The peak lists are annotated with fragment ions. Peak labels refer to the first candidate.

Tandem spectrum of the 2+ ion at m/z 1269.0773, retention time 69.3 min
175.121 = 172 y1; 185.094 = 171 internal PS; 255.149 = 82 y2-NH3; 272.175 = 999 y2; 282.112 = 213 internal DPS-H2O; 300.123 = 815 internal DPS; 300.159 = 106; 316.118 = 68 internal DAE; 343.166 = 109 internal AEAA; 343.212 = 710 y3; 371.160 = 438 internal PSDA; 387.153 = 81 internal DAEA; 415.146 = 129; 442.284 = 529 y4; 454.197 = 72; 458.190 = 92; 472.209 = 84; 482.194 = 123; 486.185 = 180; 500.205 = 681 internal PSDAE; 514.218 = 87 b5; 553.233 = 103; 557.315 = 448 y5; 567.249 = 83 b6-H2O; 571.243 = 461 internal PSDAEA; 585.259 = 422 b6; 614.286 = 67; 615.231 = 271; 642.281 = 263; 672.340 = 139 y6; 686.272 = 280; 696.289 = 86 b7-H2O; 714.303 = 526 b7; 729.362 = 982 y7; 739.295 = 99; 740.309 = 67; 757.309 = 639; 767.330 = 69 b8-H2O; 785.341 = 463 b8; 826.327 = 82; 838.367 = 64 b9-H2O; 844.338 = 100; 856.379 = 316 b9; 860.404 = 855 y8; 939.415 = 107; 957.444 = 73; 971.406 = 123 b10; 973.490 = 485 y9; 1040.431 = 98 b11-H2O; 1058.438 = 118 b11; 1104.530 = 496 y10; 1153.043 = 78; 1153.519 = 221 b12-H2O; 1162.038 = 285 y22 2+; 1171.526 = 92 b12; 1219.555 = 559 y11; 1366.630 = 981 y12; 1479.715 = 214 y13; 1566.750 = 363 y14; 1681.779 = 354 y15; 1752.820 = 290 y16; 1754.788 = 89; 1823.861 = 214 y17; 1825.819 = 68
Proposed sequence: VDPSDAEAADSIFDMLMGDDVAPR
Reliability: 0.99
PTMs: none
Elemental formula: C106H165N27O41S2
Calculated monoisotopic mass: 2536.1098 Da
Backbone bonds with an ion: 20 of 23
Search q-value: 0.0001
Neutral mass: 2536.140 Da
Residues the ladder does not order: V1-D2, P3-D5

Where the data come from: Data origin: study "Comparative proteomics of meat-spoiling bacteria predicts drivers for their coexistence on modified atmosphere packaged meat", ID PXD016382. Sample conditions: material: bacterial cells; medium: meat simulation medium; time: exponential growth phase. Digestion: trypsin. Note that the data were acquired on Q Exactive HF-X with HCD fragmentation.